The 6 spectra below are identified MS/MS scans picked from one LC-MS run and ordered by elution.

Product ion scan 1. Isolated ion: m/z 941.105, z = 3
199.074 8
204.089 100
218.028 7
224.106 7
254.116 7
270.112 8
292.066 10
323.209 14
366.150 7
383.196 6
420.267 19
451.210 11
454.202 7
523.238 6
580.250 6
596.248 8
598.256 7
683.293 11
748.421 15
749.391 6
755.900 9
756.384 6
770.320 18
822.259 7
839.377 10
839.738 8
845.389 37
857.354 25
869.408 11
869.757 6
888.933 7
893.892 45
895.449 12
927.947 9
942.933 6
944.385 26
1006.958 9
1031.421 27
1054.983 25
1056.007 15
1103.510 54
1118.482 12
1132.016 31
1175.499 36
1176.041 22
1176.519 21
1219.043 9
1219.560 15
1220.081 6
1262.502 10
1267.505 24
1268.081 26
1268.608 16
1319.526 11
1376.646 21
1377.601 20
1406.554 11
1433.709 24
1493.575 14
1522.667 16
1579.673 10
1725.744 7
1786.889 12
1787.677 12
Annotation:
  596.248 y5
  683.293 y6 +S
  770.320 y7 +S
  857.354 y8 +S
  944.385 y9 +S
  1031.421 y10 +S
  1262.502 y13 +SGS
  1319.526 y14 +G
  1406.554 y15 +S
  1493.575 y16 +S
  893.892 y19 2+ +PPV
  1054.983 y22 2+ +PPK
  1103.510 y23 2+ +P
  1132.016 y24 2+ +G
  1219.043 y26 2+ +SS
  845.389 y27 3+ +P
  199.074 b2-H2O
  270.112 b3-H2O
  454.202 b5-H2O
  598.256 b7-H2O
  323.209 internal PPK
  420.267 internal PPPK
ID: ESAPSSGPPPKPPVSSGSGSSSSSSSC[+57.0215]SSR
Estimated probability: 0.90
Monoisotopic mass: 2820.2468 Da | Intensity explained: 41% | Backbone bonds with an ion: 16 of 29 | Protein: Splicing factor, arginine/serine-rich 19 (SCAF1, Q9H7N4) | Observed mass: 2820.293 Da | Order not shown by the fragments: E1-A3, P9-K11, P12-V14, S18-S20, S26-R30

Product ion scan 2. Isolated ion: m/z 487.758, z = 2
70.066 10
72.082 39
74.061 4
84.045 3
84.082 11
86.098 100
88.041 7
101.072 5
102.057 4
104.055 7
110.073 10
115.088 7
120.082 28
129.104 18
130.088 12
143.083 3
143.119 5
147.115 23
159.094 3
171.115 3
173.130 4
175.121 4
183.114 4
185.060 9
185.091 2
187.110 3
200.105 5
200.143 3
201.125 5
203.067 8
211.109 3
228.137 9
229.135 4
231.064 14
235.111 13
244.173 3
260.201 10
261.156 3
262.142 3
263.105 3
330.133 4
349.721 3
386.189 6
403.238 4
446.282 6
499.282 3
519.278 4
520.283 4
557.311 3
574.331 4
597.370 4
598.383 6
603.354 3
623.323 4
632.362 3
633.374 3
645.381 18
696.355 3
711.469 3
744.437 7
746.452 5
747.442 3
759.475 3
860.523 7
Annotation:
  147.115 y1 +K
  260.201 y2 +L
  446.282 y3 +W
  645.381 y5 +AQ
  231.064 b2 +DD
  330.133 b3 +V
  129.104 y1-H2O
  130.088 y1-NH3
  557.311 y4-NH3
  88.041 a1
  203.067 a2
  143.119 internal VA-CO
  171.115 internal VA
  200.105 internal AQ
  386.189 internal AQW
  72.082 imm(V)
  84.045 imm(Q-NH3)
  84.082 imm(K-NH3)
  86.098 imm(L/I)
  101.072 imm(Q)
  159.094 imm(W)
ID: DDVAQWLK
Estimated probability: 0.99
Monoisotopic mass: 973.4869 Da | Intensity explained: 58% | Backbone bonds with an ion: 5 of 7 | Protein: Transcription factor ETV6 (ETV6, P41212) | Observed mass: 973.501 Da | Order not shown by the fragments: A4-Q5

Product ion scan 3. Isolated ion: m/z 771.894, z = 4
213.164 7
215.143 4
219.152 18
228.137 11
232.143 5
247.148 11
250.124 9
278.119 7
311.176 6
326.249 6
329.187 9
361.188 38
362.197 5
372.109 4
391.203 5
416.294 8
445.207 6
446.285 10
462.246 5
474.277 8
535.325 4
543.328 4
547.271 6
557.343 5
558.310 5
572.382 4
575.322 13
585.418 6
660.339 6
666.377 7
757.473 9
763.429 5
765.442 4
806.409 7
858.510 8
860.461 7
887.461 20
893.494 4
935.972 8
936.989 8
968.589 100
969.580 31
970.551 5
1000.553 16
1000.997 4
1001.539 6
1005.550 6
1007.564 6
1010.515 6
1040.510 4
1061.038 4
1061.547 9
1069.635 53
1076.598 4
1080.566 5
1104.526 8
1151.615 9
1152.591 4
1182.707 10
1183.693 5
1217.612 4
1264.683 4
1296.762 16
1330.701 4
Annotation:
  585.418 y5
  858.510 y8 +TGD
  1076.598 y10 +AF
  887.461 y16 2+
  936.989 y17 2+ +V
  1010.515 y18 2+ +F
  1061.038 y19 2+ +T
  228.137 a3
  1061.547 y19 2+ isotope
ID: ASPGHTPGC[+57.0215]VTFVLNDHSMAFTGDALLIR
Estimated probability: 0.90
Monoisotopic mass: 3083.4957 Da | Intensity explained: 12% | Backbone bonds with an ion: 7 of 28 | Protein: Persulfide dioxygenase ETHE1, mitochondrial (ETHE1, O95571) | Observed mass: 3083.547 Da | Order not shown by the fragments: A1-V10, L14-M19, A20-F21, T22-D24, A25-R29

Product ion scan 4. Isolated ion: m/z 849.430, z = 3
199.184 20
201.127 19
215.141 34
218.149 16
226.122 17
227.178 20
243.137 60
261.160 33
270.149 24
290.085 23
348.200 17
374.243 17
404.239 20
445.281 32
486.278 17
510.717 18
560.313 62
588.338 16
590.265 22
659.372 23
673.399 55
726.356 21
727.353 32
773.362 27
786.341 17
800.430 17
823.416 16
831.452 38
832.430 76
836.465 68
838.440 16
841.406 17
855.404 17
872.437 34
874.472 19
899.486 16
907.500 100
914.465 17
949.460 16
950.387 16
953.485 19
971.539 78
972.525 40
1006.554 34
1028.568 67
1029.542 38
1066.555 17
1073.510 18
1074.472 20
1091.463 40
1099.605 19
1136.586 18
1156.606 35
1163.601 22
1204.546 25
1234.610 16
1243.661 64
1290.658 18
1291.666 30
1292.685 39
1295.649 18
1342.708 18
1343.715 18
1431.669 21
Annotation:
  218.149 y2 +AK
  404.239 y3 +W
  874.472 y8
  971.539 y9 +P
  486.278 y9 2+
  1028.568 y10 +G
  1099.605 y11 +A
  1156.606 y12 +G
  1243.661 y13 +S
  1342.708 y14 +V
  1091.463 b10
  1204.546 b11 +L
  201.127 y2-NH3
  226.122 internal AGP
  1343.715 y14 isotope
ID: EDC[+57.0215]PGLNYAALVSGAGPSQAALWAK
Estimated probability: 0.90
Monoisotopic mass: 2545.2271 Da | Intensity explained: 25% | Backbone bonds with an ion: 10 of 24 | Protein: Nicotinate-nucleotide pyrophosphorylase [carboxylating] (QPRT, Q15274) | Observed mass: 2545.268 Da | Order not shown by the fragments: E1-A10, S18-L22, A24-K25

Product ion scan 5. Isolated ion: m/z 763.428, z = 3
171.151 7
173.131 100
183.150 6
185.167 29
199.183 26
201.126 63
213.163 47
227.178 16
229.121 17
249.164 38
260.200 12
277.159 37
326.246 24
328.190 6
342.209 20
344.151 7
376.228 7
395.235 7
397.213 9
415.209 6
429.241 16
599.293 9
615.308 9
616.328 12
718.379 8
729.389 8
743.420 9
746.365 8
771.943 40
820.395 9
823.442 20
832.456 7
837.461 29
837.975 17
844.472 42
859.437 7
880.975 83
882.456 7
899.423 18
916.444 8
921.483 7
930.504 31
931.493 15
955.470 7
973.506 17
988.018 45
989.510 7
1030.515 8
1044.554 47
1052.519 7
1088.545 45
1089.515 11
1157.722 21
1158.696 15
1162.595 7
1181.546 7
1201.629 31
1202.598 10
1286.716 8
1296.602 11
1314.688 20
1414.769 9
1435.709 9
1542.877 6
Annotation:
  260.200 y2 +IK
  1157.722 y10
  743.420 y13 2+ +AQE
  1542.877 y14 +G
  771.943 y14 2+
  837.461 y15 2+ +M
  880.975 y16 2+ +S
  930.504 y17 2+ +V
  988.018 y18 2+ +D
  1044.554 y19 2+ +L
  201.126 b2 +SI
  429.241 b4 +LD
  746.365 b7 +VSM
  921.483 y17-H2O 2+
  173.131 a2
  199.183 internal IL-CO
  227.178 internal IL
  229.121 internal LD
  328.190 internal LDV
ID: SILDVSMGAQEPSRPLFSLIK
Estimated probability: 0.90
Monoisotopic mass: 2287.2246 Da | Intensity explained: 46% | Backbone bonds with an ion: 9 of 20 | Protein: Tumor necrosis factor alpha-induced protein 2 (TNFAIP2, Q03169) | Observed mass: 2287.262 Da | Order not shown by the fragments: S1-I2, A9-E11, P12-L19, I20-K21

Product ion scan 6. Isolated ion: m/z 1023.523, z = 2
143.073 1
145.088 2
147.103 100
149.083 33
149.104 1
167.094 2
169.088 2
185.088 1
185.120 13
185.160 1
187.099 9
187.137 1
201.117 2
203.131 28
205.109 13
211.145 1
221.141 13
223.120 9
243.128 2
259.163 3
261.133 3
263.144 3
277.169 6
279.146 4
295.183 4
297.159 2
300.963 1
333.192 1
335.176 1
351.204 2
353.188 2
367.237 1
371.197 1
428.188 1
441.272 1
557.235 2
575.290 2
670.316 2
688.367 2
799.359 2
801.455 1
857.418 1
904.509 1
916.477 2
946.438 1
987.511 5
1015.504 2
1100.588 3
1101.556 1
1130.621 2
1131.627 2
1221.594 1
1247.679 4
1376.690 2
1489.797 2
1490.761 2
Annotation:
  575.290 y5
  688.367 y6 +L
  801.455 y7 +I
  916.477 y8 +D
  987.511 y9 +A
  1100.588 y10 +I
  1247.679 y11 +F
  1376.690 y12 +E
  1489.797 y13 +L
  428.188 b4
  670.316 b6 +EL
  799.359 b7 +E
  946.438 b8 +F
ID: DPSQELEFIADILNQDAK
Estimated probability: 0.90
Monoisotopic mass: 2044.9953 Da | Intensity explained: 9% | Backbone bonds with an ion: 10 of 17 | Protein: Protein farnesyltransferase/geranylgeranyltransferase type-1 subunit alpha (FNTA, P49354) | Observed mass: 2045.031 Da | Order not shown by the fragments: D1-Q4, N14-K18

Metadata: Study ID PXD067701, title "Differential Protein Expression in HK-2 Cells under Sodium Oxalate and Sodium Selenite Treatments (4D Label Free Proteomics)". The sample was prepared from Homo sapiens. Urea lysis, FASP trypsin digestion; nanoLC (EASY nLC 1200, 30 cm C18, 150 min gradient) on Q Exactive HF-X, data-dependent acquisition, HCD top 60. Digestion protease: trypsin. Acquired with HCD fragmentation.